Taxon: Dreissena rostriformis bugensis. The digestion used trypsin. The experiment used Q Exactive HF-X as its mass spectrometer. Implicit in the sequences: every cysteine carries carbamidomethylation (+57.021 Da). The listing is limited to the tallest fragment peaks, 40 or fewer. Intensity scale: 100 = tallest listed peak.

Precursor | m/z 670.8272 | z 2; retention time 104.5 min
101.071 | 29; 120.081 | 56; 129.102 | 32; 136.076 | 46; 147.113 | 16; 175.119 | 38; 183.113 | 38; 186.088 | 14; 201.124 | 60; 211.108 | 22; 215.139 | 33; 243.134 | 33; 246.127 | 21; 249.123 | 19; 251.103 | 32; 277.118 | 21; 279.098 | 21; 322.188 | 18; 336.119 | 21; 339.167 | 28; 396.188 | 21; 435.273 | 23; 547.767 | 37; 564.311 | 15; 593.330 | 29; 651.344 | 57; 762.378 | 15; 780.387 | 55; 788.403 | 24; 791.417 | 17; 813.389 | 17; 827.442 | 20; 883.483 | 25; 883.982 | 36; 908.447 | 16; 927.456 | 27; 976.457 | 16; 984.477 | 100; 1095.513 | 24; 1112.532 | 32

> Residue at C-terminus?
That is arginine (R).

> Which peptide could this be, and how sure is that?
* EVQGFESELFR - confident

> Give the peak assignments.
175.119,y1
322.188,y2
435.273,y3
564.311,y4
651.344,y5
780.387,y6
927.456,y7
984.477,y8
1112.532,y9
762.378,y6-H2O
1095.513,y9-NH3
547.767,y9-H2O++
211.108,b2-H2O
339.167,b3-H2O
396.188,b4-H2O
201.124,a2
186.088,internal QG
215.139,internal EL-CO
243.134,internal EL
249.123,internal FE-CO
277.118,internal FE
101.071,immonium Q
120.081,immonium F